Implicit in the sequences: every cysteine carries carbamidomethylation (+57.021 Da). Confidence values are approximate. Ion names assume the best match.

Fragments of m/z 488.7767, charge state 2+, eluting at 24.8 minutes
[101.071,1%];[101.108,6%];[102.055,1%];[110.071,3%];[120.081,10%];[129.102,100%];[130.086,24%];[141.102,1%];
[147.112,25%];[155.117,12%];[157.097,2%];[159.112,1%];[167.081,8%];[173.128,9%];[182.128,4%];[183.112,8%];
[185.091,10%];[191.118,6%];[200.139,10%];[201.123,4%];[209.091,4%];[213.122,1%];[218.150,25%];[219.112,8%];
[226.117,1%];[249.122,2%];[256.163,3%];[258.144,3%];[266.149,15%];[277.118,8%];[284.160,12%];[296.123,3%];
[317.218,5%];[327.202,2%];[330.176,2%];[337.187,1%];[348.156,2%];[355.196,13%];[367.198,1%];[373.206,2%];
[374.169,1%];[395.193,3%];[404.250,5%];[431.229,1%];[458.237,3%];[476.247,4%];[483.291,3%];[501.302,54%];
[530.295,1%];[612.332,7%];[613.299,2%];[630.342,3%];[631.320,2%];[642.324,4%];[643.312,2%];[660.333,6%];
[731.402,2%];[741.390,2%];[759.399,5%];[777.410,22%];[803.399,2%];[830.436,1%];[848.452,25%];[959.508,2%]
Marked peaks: a1 = 101.108, imm(E) = 102.055, imm(F) = 120.081, y1-H2O = 129.102, y1-NH3 = 130.086, y1 = 147.112, int. PS-CO = 157.097, int. PS-H2O = 167.081, b2-H2O = 182.128, b2-NH3 = 183.112, int. PS = 185.091, int. AF-CO = 191.118, b2 = 200.139, y2-NH3 = 201.123, y2 = 218.150, int. AF = 219.112, int. FE-CO = 249.122, int. SVA = 258.144, int. PSV-H2O = 266.149, int. FE = 277.118, int. PSV = 284.160, y3 = 317.218, b3-NH3 = 330.176, int. AFE = 348.156, int. PSVA = 355.196, int. FEP = 374.169, y4 = 404.250, b4-H2O = 458.237, b4 = 476.247, y5-H2O = 483.291, y5 = 501.302, y6-H2O = 612.332, y6 = 630.342, b6-H2O = 642.324, b6-NH3 = 643.312, b6 = 660.333, a7 = 731.402, b7-H2O = 741.390, b7 = 759.399, y7 = 777.410, b8 = 830.436, y8 = 848.452
Putative peptide: KAFEPSVAK
Posterior probability: 99%
Mods: none | Precursor error: -0.1 ppm | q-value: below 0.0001 | Protein: Dipeptidase (HMPREF9195_00559, A0AA87NTU3) | Protein positions: 482-490 | Stretches of unproven order: none

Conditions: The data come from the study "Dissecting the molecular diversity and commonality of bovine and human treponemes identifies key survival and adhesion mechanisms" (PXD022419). Sample conditions: material: cell pellet. Cleaved with trypsin. The instrument used was Q Exactive.